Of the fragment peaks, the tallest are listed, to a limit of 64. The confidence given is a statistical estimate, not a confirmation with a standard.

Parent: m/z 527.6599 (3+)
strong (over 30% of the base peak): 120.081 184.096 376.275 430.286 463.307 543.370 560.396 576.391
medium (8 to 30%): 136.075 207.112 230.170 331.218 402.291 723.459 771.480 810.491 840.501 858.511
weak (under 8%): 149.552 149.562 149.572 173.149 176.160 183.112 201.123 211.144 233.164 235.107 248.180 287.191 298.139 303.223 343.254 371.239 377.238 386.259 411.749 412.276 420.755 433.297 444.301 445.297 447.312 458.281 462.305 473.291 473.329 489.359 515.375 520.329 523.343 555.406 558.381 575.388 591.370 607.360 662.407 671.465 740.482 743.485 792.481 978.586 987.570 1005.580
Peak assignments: 463.31 (y2), 120.08 (F immonium), 543.37 (b3), 430.29 (b2), 576.39 (y3), 376.28 (y1), 230.17 (cleaved tag), 840.50 (b5-H2O), 771.48 (b4), 331.22 (b1), 858.51 (b5), 810.49 (y5), 207.11 (internal-SF-CO), 723.46 (y4), 402.29 (a2), 515.38 (a3), 183.11 (internal-LS-H2O), 420.76 (b5-H2O^2), 743.49 (a4), 558.38 (y3-H2O), 303.22 (a1), 987.57 (b6-H2O), 201.12 (internal-LS), 412.28 (b2-H2O), 235.11 (internal-SF), 445.30 (y2-H2O), 1005.58 (b6), 792.48 (y5-H2O), 377.24 (b4-H2O^2)
Proposed sequence: [TMT6plex]-TVLK[Succinyl]SFLSK[TMT6plex]
Est. probability: 90%
Other possibilities: nothing close
Mods: a TMT 6/10/11-plex tag on the N-terminus, succinylation on K4 and a TMT 6/10/11-plex tag on K9
Calculated monoisotopic mass: 1579.9591 Da
Error: -0.8 ppm
Cleavages seen: 8 of 8
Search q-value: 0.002
Residues the ladder does not order: none

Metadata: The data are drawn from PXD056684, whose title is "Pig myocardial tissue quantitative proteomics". The sample material stems from Sus scrofa domesticus. Sample conditions: strain: Large White; material: myocardial tissue. Proteins were proteolysed with trypsin. Mass spectrometer: Orbitrap Fusion. Fragmentation method: HCD.